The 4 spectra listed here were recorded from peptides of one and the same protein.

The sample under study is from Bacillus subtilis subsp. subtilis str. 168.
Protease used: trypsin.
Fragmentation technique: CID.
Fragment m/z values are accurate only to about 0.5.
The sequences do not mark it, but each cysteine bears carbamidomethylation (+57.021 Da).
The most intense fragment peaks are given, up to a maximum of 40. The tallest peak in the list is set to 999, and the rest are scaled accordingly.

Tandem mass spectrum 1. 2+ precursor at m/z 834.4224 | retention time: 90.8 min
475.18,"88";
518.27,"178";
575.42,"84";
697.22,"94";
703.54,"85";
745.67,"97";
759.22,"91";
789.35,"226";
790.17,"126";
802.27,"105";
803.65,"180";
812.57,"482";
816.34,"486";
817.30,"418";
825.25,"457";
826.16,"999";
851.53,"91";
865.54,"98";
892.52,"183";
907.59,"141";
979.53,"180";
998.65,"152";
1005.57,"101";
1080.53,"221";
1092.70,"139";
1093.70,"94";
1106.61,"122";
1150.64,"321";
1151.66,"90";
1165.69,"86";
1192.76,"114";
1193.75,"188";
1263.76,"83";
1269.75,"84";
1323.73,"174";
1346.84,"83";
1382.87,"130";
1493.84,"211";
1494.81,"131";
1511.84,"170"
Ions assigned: 518.27: y4, 892.52: y7 +MNE, 1005.57: y8 +L, 1106.61: y9 +T, 1269.75: y10 +Y, 1382.87: y11 +I, 1511.84: y12 +E, 907.59: b7, 1150.64: b9 +NE, 1263.76: b10 +L, 1493.84: b12 +TE, 1346.84: b11-H2O, 825.25: precursor-H2O++, 1151.66: b9 13C
Best hit: REIYTLMNELTER - confident

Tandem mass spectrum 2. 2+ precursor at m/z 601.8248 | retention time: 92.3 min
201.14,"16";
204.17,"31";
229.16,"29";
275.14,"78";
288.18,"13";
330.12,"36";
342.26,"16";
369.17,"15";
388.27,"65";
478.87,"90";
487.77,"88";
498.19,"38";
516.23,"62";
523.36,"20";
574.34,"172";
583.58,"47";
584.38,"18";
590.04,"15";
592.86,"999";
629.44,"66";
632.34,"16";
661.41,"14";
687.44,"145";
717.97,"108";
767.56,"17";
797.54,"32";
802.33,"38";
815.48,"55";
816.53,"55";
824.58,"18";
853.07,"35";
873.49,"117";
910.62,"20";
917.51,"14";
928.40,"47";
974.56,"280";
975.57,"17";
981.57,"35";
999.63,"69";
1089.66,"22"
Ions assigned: 204.17: y2 +GK, 275.14: y3 +A, 388.27: y4 +I, 574.34: y5 +W, 687.44: y6 +I, 873.49: y8 +GE, 974.56: y9 +T, 487.77: y9++, 1089.66: y10 +D, 229.16: b2 +LD, 330.12: b3 +T, 516.23: b5 +GE, 629.44: b6 +I, 815.48: b7 +W, 928.40: b8 +I, 999.63: b9 +A, 478.87: y9-H2O++, 369.17: b4-H2O, 498.19: b5-H2O, 797.54: b7-H2O, 910.62: b8-H2O, 981.57: b9-H2O, 201.14: a2, 592.86: precursor-H2O++, 975.57: y9 13C
Best hit: LDTGEIWIAGK - confident

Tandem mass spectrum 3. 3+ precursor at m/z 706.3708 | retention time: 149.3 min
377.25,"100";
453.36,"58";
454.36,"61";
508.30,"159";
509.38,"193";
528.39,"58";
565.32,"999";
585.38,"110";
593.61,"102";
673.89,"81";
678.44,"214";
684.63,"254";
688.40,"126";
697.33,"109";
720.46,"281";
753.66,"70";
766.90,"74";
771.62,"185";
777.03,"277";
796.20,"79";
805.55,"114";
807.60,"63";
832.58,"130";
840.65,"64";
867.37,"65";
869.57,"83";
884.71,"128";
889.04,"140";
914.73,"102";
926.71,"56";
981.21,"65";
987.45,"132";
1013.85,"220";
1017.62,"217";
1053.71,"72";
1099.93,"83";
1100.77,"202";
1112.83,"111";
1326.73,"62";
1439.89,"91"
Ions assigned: 377.25: y3 +SDR, 508.30: y4 +M, 565.32: y5 +G, 678.44: y6 +L, 1017.62: y9 +PEI, 509.38: y9++, 673.89: y12++ +SEL, 766.90: y14++ +VS, 832.58: y15++ +M, 889.04: y16++ +I, 981.21: y18++ +AI, 454.36: b5, 585.38: b6 +M, 684.63: b7 +V, 771.62: b8 +S, 1100.77: b11 +SEL, 1326.73: b13 +PE, 1439.89: b14 +I, 720.46: b14++, 777.03: b15++ +L, 805.55: b16++ +G, 914.73: b18++ +MS, 753.66: b8-H2O, 840.65: b9-H2O
Best hit: GVAIIMVSSELPEILGMSDR - confident

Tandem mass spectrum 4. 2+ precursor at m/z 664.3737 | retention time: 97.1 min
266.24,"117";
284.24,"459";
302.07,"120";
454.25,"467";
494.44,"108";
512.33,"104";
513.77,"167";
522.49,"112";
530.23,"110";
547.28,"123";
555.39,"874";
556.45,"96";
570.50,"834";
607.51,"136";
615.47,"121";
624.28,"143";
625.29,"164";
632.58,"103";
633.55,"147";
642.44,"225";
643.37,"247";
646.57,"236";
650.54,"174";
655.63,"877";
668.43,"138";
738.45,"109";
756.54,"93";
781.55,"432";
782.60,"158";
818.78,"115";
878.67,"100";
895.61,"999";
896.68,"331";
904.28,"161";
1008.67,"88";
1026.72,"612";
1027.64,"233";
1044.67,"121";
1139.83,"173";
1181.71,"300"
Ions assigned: 284.24: y2 +HK, 454.25: y4 +GL, 555.39: y5 +T, 668.43: y6 +L, 781.55: y7 +I, 895.61: y8 +N, 1026.72: y9 +M, 513.77: y9++, 1139.83: y10 +L, 570.50: y10++, 547.28: b5, 1044.67: b10, 1181.71: b11 +H, 266.24: y2-H2O, 650.54: y6-H2O, 878.67: y8-NH3, 1008.67: y9-H2O, 530.23: b5-NH3, 642.44: b6-H2O, 643.37: b6-NH3, 756.54: b7-NH3, 655.63: precursor-H2O++, 556.45: y5 13C, 782.60: y7 13C, 896.68: y8 13C
Best hit: STLMNILTGLHK - confident

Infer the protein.
Ribose import ATP-binding protein RbsA (rbsA, P36947).

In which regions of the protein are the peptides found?
STLMNILTGLHK (42-53), LDTGEIWIAGK (303-313), REIYTLMNELTER (430-442), GVAIIMVSSELPEILGMSDR (443-462).

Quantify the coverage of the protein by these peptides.
56 out of 493 residues (11%).